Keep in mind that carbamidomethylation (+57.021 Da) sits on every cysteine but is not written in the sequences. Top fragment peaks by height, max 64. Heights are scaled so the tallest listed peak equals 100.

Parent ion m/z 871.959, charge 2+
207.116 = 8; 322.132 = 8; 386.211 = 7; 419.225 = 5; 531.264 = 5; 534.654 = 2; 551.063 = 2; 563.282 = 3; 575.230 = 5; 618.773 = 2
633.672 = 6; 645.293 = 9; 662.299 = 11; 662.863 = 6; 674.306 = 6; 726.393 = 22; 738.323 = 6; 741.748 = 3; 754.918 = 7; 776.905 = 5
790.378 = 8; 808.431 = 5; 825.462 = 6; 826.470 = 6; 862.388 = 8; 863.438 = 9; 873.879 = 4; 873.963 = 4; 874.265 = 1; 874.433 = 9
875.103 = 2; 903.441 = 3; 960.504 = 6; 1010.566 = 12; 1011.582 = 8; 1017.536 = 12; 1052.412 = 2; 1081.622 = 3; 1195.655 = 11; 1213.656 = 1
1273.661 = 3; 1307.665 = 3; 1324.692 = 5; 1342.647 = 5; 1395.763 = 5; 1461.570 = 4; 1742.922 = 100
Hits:
1) AYLAENAGKVPVGSNPR (very high)
Elemental formula: C76H123N23O24
Matched intensity: 64%
Bond coverage: 10 of 16
Taxon: Chlamydomonas reinhardtii
Measured neutral mass: 1741.903 Da
Stretches of unproven order: A1-Y2, L3-A4, P11-V12, G13-S14, N15-R17
Annotated peaks:
207.116 = 8 a2; 322.132 = 8 ?; 386.211 = 7 y3; 419.225 = 5 b4; 531.264 = 5 ?; 534.654 = 2 ?; 551.063 = 2 ?; 563.282 = 3 ?; 575.230 = 5 ?; 618.773 = 2 ?
633.672 = 6 ?; 645.293 = 9 b6-NH3; 662.299 = 11 ?; 662.863 = 6 y13++; 674.306 = 6 ?; 726.393 = 22 y7; 738.323 = 6 ?; 741.748 = 3 ?; 754.918 = 7 y15++; 776.905 = 5 ?
790.378 = 8 b8; 808.431 = 5 y8-NH3; 825.462 = 6 y8; 826.470 = 6 ?; 862.388 = 8 ?; 863.438 = 9 precursor-NH3++; 873.879 = 4 ?; 873.963 = 4 ?; 874.265 = 1 ?; 874.433 = 9 ?
875.103 = 2 ?; 903.441 = 3 ?; 960.504 = 6 ?; 1010.566 = 12 y10; 1011.582 = 8 ?; 1017.536 = 12 b10; 1052.412 = 2 ?; 1081.622 = 3 y11; 1195.655 = 11 y12; 1213.656 = 1 b12
1273.661 = 3 ?; 1307.665 = 3 y13-NH3; 1324.692 = 5 y13; 1342.647 = 5 ?; 1395.763 = 5 ?; 1461.570 = 4 ?; 1742.922 = 100 precursor

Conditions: The specimen is from Chlamydomonas reinhardtii. The study asks how mitochondrial complex I, including the ferredoxin bridge and carbonic anhydrase domain, is assembled in Chlamydomonas reinhardtii, focusing on the assembly factor NDUFAF3. Mitochondria from a strain with C-terminally 3xFLAG-tagged NDUFAF3 were used for anti-FLAG immunoprecipitations, compared with wild-type mitochondria. Protein G immunoprecipitations with or without TYKY antibodies were also run, and interacting proteins were identified by mass spectrometry. Enzymatic digestion was performed using trypsin. The peptides were measured on Q Exactive.